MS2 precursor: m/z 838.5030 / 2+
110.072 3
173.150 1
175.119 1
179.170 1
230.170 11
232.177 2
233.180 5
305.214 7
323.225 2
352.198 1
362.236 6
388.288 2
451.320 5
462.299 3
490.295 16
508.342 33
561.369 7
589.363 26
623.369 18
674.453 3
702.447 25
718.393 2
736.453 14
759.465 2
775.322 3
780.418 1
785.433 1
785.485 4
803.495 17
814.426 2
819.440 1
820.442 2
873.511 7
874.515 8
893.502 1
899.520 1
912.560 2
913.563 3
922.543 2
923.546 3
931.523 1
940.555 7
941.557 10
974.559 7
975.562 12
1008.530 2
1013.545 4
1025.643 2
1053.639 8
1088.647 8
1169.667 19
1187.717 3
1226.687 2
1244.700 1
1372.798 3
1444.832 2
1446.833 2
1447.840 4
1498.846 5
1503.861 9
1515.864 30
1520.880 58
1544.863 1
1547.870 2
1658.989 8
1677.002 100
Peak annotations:
451.320: y1
508.342: y2
623.369: y3
736.453: y4
873.511: y5
974.559: y6
362.236: b1
490.295: b2
589.363: b3
702.447: b4
803.495: b5
940.555: b6
1053.639: b7
785.485: b5-18
922.543: b6-18
462.299: a2
561.369: a3
674.453: a4
912.560: a6
1025.643: a7
352.198: internal-ITH
110.072: imm(H)
305.214: whole tag
Best hit: (+304.21)-GQVITHIN(+0.98)GK(+304.21)
Certainty: high
Other candidates: none close
Molecular formula: C62[13C]14H128N16[15N]4O21; Calculated mass: 1674.9914 Da; Precursor error: +0.0 ppm; Matched intensity: 39%; Bonds covered: 9 of 9; Organism: Python bivittatus; Residues whose order the peaks leave open: none

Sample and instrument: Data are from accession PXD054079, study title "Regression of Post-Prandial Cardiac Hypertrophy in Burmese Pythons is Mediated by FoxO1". The sample was sourced from Python bivittatus. Sample conditions: material: heart ventricle tissue; mixed: pooled feeding timepoints (TMT multiplex). Cleaved with trypsin. The instrument in this experiment was Q Exactive HF-X. Fragment m/z values are singly charged equivalents where a charge could be assigned, and as recorded otherwise.